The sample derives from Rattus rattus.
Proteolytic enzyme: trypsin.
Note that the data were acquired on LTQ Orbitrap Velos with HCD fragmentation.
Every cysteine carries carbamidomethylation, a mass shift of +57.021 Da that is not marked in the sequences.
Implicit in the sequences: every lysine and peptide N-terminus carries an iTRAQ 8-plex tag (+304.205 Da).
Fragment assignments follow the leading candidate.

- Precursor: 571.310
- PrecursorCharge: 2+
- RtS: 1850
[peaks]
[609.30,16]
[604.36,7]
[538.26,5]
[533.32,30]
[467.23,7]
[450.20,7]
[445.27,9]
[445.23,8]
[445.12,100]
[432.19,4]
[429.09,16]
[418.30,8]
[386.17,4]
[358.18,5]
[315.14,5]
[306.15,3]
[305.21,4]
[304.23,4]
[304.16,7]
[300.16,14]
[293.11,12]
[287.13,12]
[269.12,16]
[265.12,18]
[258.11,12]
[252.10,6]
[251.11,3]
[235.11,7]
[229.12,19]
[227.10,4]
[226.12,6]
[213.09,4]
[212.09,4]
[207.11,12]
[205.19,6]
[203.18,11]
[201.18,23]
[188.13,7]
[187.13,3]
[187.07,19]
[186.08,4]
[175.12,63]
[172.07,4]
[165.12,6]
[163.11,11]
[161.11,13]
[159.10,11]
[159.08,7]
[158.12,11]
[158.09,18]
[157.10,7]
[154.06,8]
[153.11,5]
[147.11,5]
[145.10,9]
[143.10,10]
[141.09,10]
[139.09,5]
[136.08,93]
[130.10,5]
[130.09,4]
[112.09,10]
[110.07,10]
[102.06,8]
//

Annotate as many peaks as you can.
175.12 y1, 304.16 y2, 467.23 y3, 538.26 y4, 609.30 y5, 418.30 b1, 533.32 b2, 604.36 b3, 158.09 y1-NH3, 287.13 y2-NH3, 450.20 y3-NH3, 258.11 DAA internal, 306.15 AAY internal, 102.06 imm(E), 112.09 imm(R-NH3), 136.08 imm(Y), 305.21 tag ion

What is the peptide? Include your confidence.
IDAAYER, 0.99

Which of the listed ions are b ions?
b1, b2 and b3.

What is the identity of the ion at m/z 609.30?
At m/z 609.30 the ion is y5, which denotes the last 5 residues (AAYER), charge 1+.